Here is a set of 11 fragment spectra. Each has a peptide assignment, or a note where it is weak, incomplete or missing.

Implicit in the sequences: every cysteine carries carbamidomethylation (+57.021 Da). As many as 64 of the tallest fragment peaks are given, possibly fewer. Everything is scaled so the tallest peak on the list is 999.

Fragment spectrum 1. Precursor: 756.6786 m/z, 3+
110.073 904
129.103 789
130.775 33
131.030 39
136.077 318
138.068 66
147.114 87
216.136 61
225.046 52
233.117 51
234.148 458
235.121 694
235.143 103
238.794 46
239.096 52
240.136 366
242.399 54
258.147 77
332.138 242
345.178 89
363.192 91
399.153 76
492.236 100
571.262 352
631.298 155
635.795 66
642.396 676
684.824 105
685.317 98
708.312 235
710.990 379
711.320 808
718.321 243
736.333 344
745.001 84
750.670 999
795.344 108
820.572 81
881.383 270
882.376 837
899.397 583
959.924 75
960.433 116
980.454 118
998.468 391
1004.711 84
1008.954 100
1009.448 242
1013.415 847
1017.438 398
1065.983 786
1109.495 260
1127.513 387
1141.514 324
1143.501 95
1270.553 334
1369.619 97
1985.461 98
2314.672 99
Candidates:
- [Acetyl]-MNPMVPGLTGSKMSSSEEESK (highly likely)
Precursor error: +0.9 ppm; Explained intensity: 29%; From protein: Tyrosine--tRNA ligase, cytoplasmic (YARS1, P54577)
Fragment assignments: [(1013.415, "y(9)"), (882.376, "y(8)"), (129.103, "y(1)-18"), (234.148, "y(2)"), (571.262, "y(10)^2"), (1141.514, "y(10)"), (1009.448, "b(19)-17^2"), (708.312, "y(6)"), (795.344, "y(7)"), (1008.954, "b(19)-18^2"), (492.236, "y(4)"), (363.192, "y(3)"), (345.178, "y(3)-18"), (147.114, "y(1)"), (216.136, "y(2)-18")]

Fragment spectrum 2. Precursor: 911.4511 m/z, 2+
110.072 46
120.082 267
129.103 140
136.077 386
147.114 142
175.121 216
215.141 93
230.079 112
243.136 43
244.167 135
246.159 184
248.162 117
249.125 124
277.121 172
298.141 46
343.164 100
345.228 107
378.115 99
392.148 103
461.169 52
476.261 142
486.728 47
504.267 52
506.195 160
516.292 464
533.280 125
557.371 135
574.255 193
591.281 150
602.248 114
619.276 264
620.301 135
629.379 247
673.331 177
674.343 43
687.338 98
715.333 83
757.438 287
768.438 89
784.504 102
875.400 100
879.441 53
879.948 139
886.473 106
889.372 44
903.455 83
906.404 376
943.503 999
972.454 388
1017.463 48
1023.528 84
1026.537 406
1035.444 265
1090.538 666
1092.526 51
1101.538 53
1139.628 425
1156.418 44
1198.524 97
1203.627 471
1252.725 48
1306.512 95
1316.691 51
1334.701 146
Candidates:
- FEDNLLM[Oxidation]GEQLGNVAR (almost certain)
Precursor error: +8.2 ppm; Explained intensity: 56%; From protein: Protein FAM3B (FAM3B, P58499)
Fragment assignments: [(943.503, "y(9)"), (1090.538, "y(10)"), (1203.627, "y(11)"), (516.292, "y(5)"), (1139.628, "y(11)-64"), (1026.537, "y(10)-64"), (757.438, "y(7)"), (120.082, "F immonium"), (619.276, "b(5)"), (629.379, "y(6)"), (175.121, "y(1)"), (246.159, "y(2)"), (277.121, "b(2)"), (506.195, "b(4)"), (591.281, "a(5)"), (249.125, "a(2)"), (602.248, "b(5)-17"), (230.079, "DN internal"), (345.228, "y(3)"), (886.473, "y(8)"), (392.148, "b(3)"), (343.164, "DNL internal"), (715.333, "b(6)-17")]

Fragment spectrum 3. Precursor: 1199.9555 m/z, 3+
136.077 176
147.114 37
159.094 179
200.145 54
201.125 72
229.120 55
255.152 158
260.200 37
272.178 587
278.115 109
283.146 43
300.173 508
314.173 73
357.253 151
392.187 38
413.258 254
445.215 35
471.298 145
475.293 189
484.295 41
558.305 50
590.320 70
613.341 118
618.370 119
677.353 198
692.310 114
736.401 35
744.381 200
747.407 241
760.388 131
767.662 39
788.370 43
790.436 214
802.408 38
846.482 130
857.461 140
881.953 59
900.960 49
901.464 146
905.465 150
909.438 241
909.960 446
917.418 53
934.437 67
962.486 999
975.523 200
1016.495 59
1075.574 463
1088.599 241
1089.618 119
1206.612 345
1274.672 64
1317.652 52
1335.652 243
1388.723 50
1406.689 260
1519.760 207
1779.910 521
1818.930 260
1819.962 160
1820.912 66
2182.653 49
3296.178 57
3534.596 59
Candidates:
- M[Oxidation]VRFNVLQYVVPEVKDLYNWLEVEFNPLK (highly likely)
Precursor error: -8.2 ppm; Explained intensity: 23%; From protein: Eukaryotic translation initiation factor 3 subunit A (EIF3A, Q14152)
Fragment assignments: [(1779.910, "y(14)"), (747.407, "y(6)"), (1088.599, "y(9)"), (975.523, "y(8)"), (159.094, "W immonium"), (136.077, "Y immonium"), (357.253, "y(3)"), (471.298, "y(4)"), (846.482, "y(7)"), (618.370, "y(5)"), (1274.672, "y(10)"), (881.953, "y(14)-17^2"), (1388.723, "y(11)"), (392.187, "DLY internal"), (260.200, "y(2)"), (147.114, "y(1)")]

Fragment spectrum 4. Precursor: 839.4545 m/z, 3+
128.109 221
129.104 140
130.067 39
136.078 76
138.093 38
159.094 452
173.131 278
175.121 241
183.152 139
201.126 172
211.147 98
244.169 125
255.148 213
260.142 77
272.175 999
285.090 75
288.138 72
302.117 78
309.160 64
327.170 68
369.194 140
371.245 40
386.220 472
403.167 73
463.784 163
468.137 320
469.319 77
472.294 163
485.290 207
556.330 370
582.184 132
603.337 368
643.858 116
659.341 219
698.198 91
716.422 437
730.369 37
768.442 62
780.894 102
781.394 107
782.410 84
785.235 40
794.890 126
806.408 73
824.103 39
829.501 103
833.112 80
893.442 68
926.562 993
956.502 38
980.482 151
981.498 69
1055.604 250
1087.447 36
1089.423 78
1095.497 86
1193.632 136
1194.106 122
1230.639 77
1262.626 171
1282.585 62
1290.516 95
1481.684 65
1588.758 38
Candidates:
- [Carbamyl]-RFYKLHERKCEPIIMTVPR (almost certain)
Precursor error: +4.5 ppm; Explained intensity: 39%; From protein: Coronin-6 (CORO6, Q6QEF8)
Fragment assignments: [(272.175, "y(2)"), (926.562, "y(8)"), (716.422, "y(6)"), (603.337, "y(5)"), (1055.604, "y(9)"), (175.121, "y(1)"), (255.148, "y(2)-17"), (472.294, "y(4)"), (463.784, "y(8)^2"), (829.501, "y(7)"), (136.078, "Y immonium"), (371.245, "y(3)")]

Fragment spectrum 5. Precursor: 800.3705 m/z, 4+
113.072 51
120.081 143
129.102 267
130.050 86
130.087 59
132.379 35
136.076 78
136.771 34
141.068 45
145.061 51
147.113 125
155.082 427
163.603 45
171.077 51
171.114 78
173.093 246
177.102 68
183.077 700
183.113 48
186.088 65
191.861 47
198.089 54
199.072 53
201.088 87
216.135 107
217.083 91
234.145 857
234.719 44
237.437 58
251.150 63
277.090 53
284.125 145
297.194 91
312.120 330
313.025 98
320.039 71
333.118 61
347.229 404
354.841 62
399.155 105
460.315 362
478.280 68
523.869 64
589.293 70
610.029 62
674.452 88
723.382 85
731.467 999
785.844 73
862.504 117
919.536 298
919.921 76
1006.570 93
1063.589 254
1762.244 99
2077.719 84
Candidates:
- SESCDCLQGFQLTHSLGGGTGSGMGTLLISK (highly likely)
Precursor error: -8.2 ppm; Explained intensity: 53%
Fragment assignments: [(731.467, "y(7)"), (234.145, "y(2)"), (347.229, "y(3)"), (460.315, "y(4)"), (919.536, "y(9)"), (129.102, "y(1)-18"), (1063.589, "y(11)"), (120.081, "F immonium"), (147.113, "y(1)"), (862.504, "y(8)"), (216.135, "y(2)-18"), (1006.570, "y(10)"), (217.083, "b(2)"), (674.452, "y(6)"), (171.114, "LG internal"), (186.088, "QG internal"), (130.087, "y(1)-17"), (199.072, "b(2)-18"), (145.061, "GS internal")]

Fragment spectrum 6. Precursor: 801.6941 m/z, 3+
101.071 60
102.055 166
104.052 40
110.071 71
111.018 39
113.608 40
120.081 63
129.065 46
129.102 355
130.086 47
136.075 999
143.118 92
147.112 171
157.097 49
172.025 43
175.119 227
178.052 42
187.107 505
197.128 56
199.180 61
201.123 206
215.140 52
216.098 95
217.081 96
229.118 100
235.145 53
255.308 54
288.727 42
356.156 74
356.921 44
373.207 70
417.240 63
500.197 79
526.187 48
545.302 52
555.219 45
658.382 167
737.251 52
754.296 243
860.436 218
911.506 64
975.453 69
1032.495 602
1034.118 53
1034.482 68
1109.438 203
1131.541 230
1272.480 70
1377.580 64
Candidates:
- SDEHGIDPSGNYVGDSDLQLER (highly likely)
Precursor error: -0.7 ppm; Explained intensity: 67%; From protein: Tubulin beta-3 chain (TUBB3, Q13509)
Fragment assignments: [(136.075, "Y immonium"), (1032.495, "y(9)"), (129.102, "VG-28 internal"), (754.296, "b(7)"), (1131.541, "y(10)"), (175.119, "y(1)"), (860.436, "y(7)"), (201.123, "ID-28 internal"), (1109.438, "b(11)"), (658.382, "y(5)"), (102.055, "E immonium"), (229.118, "ID internal"), (356.156, "PSGN internal"), (110.071, "H immonium"), (1272.480, "b(12)"), (975.453, "y(8)"), (417.240, "y(3)"), (101.071, "Q immonium"), (545.302, "y(4)"), (157.097, "VG internal"), (526.187, "b(5)"), (555.219, "b(11)^2")]

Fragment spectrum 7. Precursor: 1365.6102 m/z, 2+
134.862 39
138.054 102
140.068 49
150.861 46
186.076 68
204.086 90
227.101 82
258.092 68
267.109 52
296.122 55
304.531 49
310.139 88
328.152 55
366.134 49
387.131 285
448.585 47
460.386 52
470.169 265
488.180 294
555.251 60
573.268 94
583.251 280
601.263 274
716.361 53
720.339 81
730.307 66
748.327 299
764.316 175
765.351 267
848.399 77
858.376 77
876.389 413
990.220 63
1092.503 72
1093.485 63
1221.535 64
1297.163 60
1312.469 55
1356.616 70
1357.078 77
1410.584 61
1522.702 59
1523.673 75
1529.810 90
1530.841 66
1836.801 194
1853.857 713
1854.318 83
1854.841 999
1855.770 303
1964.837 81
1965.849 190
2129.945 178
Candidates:
- CPETLFQPSFIGMESAGIHETTYN at M+1 (about even)
- CPETLFQPSFIGMESAGIHETTYN[Deamidated] (less likely)
Fragment assignments, assuming the first: [(1853.857, "y(17)"), (876.389, "b(7)"), (748.327, "b(6)"), (488.180, "b(4)"), (387.131, "b(3)"), (583.251, "b(5)-18"), (601.263, "b(5)"), (470.169, "b(4)-18"), (1836.801, "y(17)-17"), (1965.849, "y(18)-17 M+1"), (764.316, "y(6)"), (573.268, "a(5)"), (310.139, "PET-18 internal"), (227.101, "PE internal"), (1964.837, "y(18)-17"), (720.339, "a(6)"), (848.399, "a(7)"), (858.376, "b(7)-18"), (1092.503, "y(10)"), (1356.616, "parent-17^2"), (258.092, "b(2)"), (1221.535, "y(11)"), (1522.702, "y(14)"), (296.122, "y(2)"), (328.152, "PET internal"), (716.361, "PETLFQ internal"), (267.109, "HE internal")]

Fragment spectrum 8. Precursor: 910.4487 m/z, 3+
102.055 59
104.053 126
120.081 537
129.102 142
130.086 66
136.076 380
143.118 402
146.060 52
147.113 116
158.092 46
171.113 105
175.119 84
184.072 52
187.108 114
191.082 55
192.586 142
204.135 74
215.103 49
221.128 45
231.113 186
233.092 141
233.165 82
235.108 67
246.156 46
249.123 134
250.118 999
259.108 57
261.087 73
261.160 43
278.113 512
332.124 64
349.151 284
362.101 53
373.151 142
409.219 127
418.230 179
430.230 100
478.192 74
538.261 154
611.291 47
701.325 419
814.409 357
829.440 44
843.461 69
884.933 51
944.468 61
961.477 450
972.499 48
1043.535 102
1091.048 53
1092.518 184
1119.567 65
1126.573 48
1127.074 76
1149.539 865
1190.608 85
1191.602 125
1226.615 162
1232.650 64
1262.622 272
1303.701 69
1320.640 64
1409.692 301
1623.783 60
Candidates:
- [Acetyl]-VCKNYAEAKDVFLGMFLYEYAR (highly likely)
Precursor error: +7.8 ppm; Explained intensity: 70%; From protein: Albumin (ALB, P02768)
Fragment assignments: [(250.118, "NY-28 internal"), (1149.539, "y(9)"), (120.081, "F immonium"), (278.113, "NY internal"), (961.477, "y(7)"), (701.325, "y(5)"), (143.118, "LG-28 internal"), (136.076, "Y immonium"), (814.409, "y(6)"), (1409.692, "y(11)"), (349.151, "NYA internal"), (1262.622, "y(10)"), (1092.518, "y(8)"), (538.261, "y(4)"), (409.219, "y(3)"), (104.053, "M immonium"), (187.108, "DV-28 internal"), (171.113, "LG internal"), (175.119, "y(1)"), (233.165, "FL-28 internal"), (478.192, "NYAE internal"), (235.108, "YA internal"), (1623.783, "y(13)"), (102.055, "E immonium"), (215.103, "DV internal"), (158.092, "y(1)-17"), (246.156, "y(2)"), (261.160, "FL internal")]

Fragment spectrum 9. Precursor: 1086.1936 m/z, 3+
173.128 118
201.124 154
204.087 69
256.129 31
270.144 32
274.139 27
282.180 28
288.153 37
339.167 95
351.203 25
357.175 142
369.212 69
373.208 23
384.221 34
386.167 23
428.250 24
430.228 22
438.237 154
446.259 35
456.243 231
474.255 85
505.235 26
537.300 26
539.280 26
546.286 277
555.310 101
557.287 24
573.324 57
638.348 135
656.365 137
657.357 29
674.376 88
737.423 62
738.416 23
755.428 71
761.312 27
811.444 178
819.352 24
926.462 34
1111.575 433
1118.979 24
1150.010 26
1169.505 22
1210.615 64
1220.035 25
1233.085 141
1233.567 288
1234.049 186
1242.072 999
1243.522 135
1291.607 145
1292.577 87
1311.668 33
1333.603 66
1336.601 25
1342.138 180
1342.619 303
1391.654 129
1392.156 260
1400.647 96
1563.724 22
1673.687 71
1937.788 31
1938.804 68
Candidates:
- SLSSVVTVPSSNFGTQTYTCNVDHKPSNTK at M+1 (highly likely)
Explained intensity: 64%; From protein: Immunoglobulin heavy constant gamma 2 (IGHG2, P01859)
Fragment assignments: [(1242.072, "y(22)^2"), (1233.567, "y(22)-17^2"), (546.286, "y(5)"), (1392.156, "y(25)^2 M+1"), (456.243, "b(5)-18"), (1342.138, "y(24)^2"), (811.444, "y(7)"), (201.124, "b(2)"), (1291.607, "b(24)^2"), (357.175, "b(4)-18"), (1233.085, "y(22)-18^2"), (656.365, "b(7)-18"), (1391.654, "y(25)^2"), (173.128, "a(2)"), (555.310, "b(6)-18"), (1400.647, "y(12)"), (674.376, "b(7)"), (474.255, "b(5)"), (755.428, "b(8)-18"), (1333.603, "y(24)-17^2"), (573.324, "b(6)"), (288.153, "b(3)"), (446.259, "a(5)"), (926.462, "y(8)"), (270.144, "b(3)-18"), (256.129, "SSV-18 internal"), (657.357, "y(6)-17"), (274.139, "SSV internal"), (1150.010, "y(20)^2"), (373.208, "SSVV internal"), (386.167, "PSSN internal"), (1563.724, "y(13)")]

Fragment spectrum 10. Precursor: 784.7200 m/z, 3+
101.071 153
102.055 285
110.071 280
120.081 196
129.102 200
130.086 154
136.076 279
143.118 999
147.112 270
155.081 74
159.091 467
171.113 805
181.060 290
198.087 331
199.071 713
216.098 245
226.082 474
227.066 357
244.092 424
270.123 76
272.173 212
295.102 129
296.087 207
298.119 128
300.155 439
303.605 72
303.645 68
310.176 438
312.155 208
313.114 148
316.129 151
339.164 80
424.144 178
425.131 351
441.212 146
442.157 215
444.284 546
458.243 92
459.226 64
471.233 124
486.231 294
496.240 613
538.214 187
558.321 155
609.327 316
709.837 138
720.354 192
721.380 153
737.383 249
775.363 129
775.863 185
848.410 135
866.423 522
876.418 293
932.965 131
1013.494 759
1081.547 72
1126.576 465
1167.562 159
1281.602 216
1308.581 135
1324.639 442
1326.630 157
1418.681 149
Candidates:
- PQNLIKQN[Deamidated]CELFEQLGEYK (less likely)
- PQ[Deamidated]NLIKQNCELFEQLGEYK (less likely)
- PQN[Deamidated]LIKQNCELFEQLGEYK (less likely)
- PQNLIKQ[Deamidated]NCELFEQLGEYK (less likely)
From protein: Albumin (ALB, P02768)
Fragment assignments, assuming the first: [(1013.494, "y(8)"), (496.240, "y(4)"), (866.423, "y(7)"), (1126.576, "y(9)"), (300.155, "LGE internal"), (310.176, "y(2)"), (609.327, "y(5)"), (102.055, "E immonium"), (136.076, "Y immonium"), (147.112, "y(1)"), (737.383, "y(6)"), (129.102, "y(1)-18"), (120.081, "F immonium"), (720.354, "y(6)-17"), (130.086, "y(1)-17"), (101.071, "Q immonium"), (848.410, "y(7)-18")]

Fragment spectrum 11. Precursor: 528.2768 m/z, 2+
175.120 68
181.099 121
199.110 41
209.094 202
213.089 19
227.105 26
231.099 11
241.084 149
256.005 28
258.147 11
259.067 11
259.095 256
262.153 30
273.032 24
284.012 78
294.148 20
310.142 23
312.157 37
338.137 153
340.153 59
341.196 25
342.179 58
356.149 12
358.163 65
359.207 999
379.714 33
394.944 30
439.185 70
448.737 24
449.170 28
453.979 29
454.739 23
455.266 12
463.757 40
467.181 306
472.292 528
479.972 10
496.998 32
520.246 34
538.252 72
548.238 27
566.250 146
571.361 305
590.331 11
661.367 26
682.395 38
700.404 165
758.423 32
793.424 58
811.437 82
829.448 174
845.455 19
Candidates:
- EPEEVIPSR (almost certain)
Precursor error: +9.0 ppm; Explained intensity: 81%; From protein: Tyrosine--tRNA ligase, cytoplasmic (YARS1, P54577)
Fragment assignments: [(359.207, "y(3)"), (472.292, "y(4)"), (467.181, "b(4)-18"), (571.361, "y(5)"), (259.095, "EE internal"), (209.094, "b(2)-18"), (829.448, "y(7)"), (700.404, "y(6)"), (338.137, "b(3)-18"), (241.084, "EE-18 internal"), (566.250, "b(5)-18"), (811.437, "y(7)-18"), (175.120, "y(1)"), (358.163, "EEV internal"), (340.153, "EEV-18 internal"), (342.179, "y(3)-17"), (199.110, "a(2)"), (463.757, "y(8)^2"), (682.395, "y(6)-18"), (262.153, "y(2)"), (227.105, "b(2)"), (341.196, "y(3)-18"), (356.149, "b(3)"), (455.266, "y(4)-17"), (231.099, "EE-28 internal")]

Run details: Organism of origin: Homo sapiens. Fragmentation technique: HCD.